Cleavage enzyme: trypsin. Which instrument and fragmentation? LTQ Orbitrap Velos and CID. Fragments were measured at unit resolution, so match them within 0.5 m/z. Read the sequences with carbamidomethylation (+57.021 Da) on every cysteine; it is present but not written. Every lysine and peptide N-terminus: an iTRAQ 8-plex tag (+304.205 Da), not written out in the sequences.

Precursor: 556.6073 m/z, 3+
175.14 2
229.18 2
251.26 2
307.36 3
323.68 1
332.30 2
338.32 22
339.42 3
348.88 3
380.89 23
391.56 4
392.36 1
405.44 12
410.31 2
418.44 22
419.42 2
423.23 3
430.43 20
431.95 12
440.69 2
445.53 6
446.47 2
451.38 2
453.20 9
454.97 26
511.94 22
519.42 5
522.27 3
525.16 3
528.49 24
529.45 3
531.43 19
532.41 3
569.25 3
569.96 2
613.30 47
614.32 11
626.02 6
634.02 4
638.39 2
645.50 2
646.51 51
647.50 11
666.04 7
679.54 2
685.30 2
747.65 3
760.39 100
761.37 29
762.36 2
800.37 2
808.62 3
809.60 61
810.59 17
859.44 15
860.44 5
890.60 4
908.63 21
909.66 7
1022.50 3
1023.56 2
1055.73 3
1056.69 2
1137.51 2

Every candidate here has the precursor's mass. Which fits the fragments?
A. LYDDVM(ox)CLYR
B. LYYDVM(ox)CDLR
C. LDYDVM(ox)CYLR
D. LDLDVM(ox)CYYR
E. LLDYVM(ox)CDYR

Candidate E. How many b and y ions match? 5 for A, 6 for B, 4 for C, 11 for D and 20 for E.

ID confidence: very high
Identified fragments: 175.14 is y1; 307.36 is y4++; 338.32 is y2; 380.89 is y5++; 405.44 is b4++; 418.44 is b1; 419.42 is b1 isotope; 430.43 is y6++; 453.20 is y3; 454.97 is b5++; 511.94 is y7++; 519.42 is b6-H2O++; 528.49 is b6++; 531.43 is b2; 532.41 is b2 isotope; 569.25 is y8++; 613.30 is y4; 614.32 is y4 isotope; 626.02 is y9++; 646.51 is b3; 647.50 is b3 isotope; 666.04 is b8++; 747.65 is b9++; 760.39 is y5; 761.37 is y5 isotope; 809.60 is b4; 810.59 is b4 isotope; 859.44 is y6; 860.44 is y6 isotope; 890.60 is b5-H2O; 908.63 is b5; 909.66 is b5 isotope; 1022.50 is y7; 1023.56 is y7 isotope; 1055.73 is b6; 1056.69 is b6 isotope; 1137.51 is y8